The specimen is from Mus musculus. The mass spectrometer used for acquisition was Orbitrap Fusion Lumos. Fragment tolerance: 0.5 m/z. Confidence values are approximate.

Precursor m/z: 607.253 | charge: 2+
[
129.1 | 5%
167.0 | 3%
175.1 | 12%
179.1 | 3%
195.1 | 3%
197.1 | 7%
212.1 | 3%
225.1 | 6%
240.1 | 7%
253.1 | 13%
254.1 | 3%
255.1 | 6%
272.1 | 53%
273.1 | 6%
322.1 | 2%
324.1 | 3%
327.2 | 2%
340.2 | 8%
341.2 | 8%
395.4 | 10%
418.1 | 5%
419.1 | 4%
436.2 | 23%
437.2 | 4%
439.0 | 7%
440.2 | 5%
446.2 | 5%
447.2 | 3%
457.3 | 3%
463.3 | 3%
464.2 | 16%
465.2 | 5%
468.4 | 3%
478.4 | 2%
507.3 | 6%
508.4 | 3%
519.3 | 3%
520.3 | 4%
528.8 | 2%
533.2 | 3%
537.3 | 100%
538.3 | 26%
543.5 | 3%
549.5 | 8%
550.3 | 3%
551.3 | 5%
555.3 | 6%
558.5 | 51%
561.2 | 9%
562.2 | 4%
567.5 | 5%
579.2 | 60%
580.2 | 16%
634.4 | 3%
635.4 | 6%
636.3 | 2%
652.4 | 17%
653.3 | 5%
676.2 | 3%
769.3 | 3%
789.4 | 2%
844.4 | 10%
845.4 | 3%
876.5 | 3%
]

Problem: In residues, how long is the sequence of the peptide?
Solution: It has 10 residues.

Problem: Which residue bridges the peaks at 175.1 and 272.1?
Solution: The gap is 97.0, which matches proline (P), residue mass 97.1.

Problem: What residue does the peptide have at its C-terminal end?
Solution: Arginine, i.e. R.

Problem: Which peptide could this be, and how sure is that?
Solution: [Ammonia-loss]-QQSHDPVS[Phospho]PR
Estimated probability: 99%

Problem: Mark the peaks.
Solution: 175.1 -> y1; 272.1 -> y2; 635.4 -> y5; 240.1 -> b2; 327.2 -> b3; 464.2 -> b4; 579.2 -> b5; 676.2 -> b6; 255.1 -> y2-NH3; 537.3 -> y5-H3PO4; 652.4 -> y6-H3PO4; 789.4 -> y7-H3PO4; 395.4 -> y7-H3PO4^2; 876.5 -> y8-H3PO4; 446.2 -> b4-H2O; 561.2 -> b5-H2O; 844.4 -> b8-H3PO4; 212.1 -> a2; 436.2 -> a4; 558.5 -> p-H3PO4^2; 465.2 -> b4 M+1; 580.2 -> b5 M+1; 636.3 -> y5 M+1; 653.3 -> y6-H3PO4 M+1; 845.4 -> b8-H3PO4 M+1

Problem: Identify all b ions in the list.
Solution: b2, b3, b4, b5 and b6.

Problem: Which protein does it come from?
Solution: WW domain-containing adapter protein with coiled-coil (Wac, Q924H7), residues 504 to 513.